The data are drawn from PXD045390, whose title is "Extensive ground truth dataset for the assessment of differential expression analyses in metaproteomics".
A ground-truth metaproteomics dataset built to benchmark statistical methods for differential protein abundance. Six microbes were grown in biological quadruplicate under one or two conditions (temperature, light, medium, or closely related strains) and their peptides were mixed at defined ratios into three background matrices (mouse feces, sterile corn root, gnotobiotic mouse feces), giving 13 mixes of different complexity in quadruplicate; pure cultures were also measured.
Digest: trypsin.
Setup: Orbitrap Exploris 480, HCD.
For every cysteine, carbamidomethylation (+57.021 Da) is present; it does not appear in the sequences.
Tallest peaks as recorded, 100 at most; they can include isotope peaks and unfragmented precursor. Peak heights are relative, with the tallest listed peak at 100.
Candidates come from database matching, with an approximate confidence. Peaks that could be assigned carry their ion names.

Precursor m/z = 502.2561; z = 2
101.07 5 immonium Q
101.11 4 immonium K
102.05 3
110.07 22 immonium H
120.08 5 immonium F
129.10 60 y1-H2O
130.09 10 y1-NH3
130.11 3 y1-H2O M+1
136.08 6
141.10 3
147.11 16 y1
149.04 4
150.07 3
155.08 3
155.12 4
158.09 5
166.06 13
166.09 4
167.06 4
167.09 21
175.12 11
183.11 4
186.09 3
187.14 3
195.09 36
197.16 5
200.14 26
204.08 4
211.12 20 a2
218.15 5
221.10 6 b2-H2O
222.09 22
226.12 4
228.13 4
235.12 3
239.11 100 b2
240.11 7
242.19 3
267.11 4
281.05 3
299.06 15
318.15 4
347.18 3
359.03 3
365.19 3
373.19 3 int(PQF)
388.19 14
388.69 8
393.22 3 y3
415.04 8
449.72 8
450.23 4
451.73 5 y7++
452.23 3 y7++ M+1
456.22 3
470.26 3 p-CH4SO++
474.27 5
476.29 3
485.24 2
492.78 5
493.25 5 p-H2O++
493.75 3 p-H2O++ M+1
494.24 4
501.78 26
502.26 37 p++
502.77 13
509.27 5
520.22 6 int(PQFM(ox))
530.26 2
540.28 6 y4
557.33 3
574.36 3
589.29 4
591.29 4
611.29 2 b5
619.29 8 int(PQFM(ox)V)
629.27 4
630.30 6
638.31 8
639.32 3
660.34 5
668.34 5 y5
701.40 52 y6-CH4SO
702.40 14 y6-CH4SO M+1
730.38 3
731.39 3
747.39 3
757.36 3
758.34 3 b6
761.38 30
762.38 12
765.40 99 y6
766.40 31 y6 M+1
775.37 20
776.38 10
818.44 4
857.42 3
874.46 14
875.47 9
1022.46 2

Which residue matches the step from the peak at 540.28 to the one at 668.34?
The observed gap, 128.06, agrees with the residue mass of glutamine (Q), 128.06.

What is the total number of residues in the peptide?
The peptide has 8 residues.

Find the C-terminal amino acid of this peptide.
Lysine (K)

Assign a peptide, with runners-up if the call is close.
THPQFM(ox)VK
Posterior probability: 98%
Likely co-fragmented peptide: NIHEYQAK, 2+, precursor 501.75. Ions: 218.15 = y2, 228.13 = b2, 365.19 = b3, 494.24 = b4, 509.27 = y4, 638.31 = y5, 775.37 = y6